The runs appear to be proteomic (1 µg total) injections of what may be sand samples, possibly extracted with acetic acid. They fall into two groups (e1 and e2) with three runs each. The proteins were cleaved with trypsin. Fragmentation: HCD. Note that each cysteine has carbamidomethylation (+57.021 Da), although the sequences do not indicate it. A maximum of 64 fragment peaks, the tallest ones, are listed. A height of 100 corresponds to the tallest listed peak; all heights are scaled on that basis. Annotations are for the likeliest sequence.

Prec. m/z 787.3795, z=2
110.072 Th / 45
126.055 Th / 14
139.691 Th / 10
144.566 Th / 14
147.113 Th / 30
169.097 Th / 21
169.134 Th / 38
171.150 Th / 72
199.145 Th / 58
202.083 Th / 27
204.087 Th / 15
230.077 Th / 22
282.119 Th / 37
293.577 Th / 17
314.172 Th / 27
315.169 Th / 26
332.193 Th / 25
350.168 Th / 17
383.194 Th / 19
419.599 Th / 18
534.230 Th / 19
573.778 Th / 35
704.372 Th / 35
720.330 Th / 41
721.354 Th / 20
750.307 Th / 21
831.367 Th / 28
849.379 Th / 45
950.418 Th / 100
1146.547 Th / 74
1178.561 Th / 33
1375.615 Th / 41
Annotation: {"y1": 147.113, "y3": 332.193, "y6": 720.330, "y7": 849.379, "y8": 950.418, "y10": 1146.547, "y10++": 573.778, "y12": 1375.615, "b2": 199.145, "b3": 314.172, "y3-NH3": 315.169, "y7-H2O": 831.367, "a2": 171.150, "int. DN-CO": 202.083, "int. DN": 230.077}
Best match: VVDNPVTEEQMNAK - very strong, 99%
Modified residues: none
Formula: C65H108N18O25S
Mass error: -0.6 ppm